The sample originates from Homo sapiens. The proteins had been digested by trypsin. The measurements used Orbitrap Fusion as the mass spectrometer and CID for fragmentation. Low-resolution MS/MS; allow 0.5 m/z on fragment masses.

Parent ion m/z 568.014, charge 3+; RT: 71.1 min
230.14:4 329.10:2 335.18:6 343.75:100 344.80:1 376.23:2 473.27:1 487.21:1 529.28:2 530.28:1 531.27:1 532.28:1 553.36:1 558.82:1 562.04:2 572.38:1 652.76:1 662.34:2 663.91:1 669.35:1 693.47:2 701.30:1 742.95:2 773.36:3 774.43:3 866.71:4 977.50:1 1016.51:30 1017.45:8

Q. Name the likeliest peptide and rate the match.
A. (tmt)-SAVITSLDPGRK(tmt) - 99%

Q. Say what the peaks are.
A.
376.23 y1 +K(tmt)
343.75 y4++ +PGR
1016.51 b8
562.04 precursor-H2O+++
1017.45 b8 isotope

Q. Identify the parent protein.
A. Tenascin-X (TNXB, P22105), residues 1114 to 1125.